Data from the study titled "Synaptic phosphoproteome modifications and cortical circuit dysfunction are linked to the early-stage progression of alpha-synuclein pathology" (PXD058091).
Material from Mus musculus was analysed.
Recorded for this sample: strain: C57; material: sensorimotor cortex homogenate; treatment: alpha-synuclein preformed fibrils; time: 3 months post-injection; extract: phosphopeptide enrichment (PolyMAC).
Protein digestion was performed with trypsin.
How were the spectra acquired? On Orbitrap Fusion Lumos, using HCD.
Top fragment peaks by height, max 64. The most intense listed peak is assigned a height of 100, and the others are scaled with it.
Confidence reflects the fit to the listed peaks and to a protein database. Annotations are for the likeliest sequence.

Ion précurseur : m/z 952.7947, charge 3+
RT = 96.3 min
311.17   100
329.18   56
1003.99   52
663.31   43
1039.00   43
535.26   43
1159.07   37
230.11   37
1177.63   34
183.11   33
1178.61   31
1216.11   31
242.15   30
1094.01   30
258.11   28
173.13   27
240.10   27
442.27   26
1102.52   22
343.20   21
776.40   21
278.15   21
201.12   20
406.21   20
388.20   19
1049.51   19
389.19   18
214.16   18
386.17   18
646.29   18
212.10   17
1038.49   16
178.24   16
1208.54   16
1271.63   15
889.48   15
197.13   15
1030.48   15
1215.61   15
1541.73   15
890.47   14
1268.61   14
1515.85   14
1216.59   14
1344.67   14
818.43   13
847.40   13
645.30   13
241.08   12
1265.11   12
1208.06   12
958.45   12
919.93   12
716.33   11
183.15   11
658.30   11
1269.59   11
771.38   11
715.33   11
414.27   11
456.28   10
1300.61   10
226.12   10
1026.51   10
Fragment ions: y(2) +MK (278.15), y(3) +Q (406.21), y(4) +E (535.26), y(5) +Q (663.31), y(6) +I (776.40), y(7) +L (889.48), y(8) +C[+57.0215] (1049.51), y(14)(2+) (919.93), y(16)(2+) +PA (1003.99), y(19)(2+) +LQS[+79.9663] (1208.06), b(2) +VT (201.12), b(3) +Q (329.18), b(4) +I (442.27), y(5)-H2O (645.30), y(5)-NH3 (646.29), y(17)-H3PO4(2+) (1038.49), y(18)-H3PO4(2+) (1102.52), y(19)-H3PO4(2+) (1159.07), y(20)-H3PO4(2+) (1215.61), b(2)-H2O (183.11), b(3)-H2O (311.17), a(2) (173.13), a(4) (414.27), int(TQ-H2O) (212.10), int(QI-CO) (214.16), int(TQ) (230.11), int(QE-H2O) (240.10), int(QI) (242.15), int(QE) (258.11), int(TQI) (343.20), int(QEQ) (386.17), int(TQIL) (456.28), int(PAFRED) (716.33), y(20)-H3PO4(2+) 13C (1216.11)
Top candidate: VTQILQS[+79.9663]PAFREDLEC[+57.0215]LIQEQMK
Confidence: very strong
Modifications: phosphorylation on S7 and carbamidomethylation on C16; Monoisotopic mass: 2855.3599 Da; Precursor error: +0.8 ppm; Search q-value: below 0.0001; Taxon: Mus musculus; Residues whose order the peaks leave open: V1-T2, L5-S7, P8-A9, F10-E15, M22-K23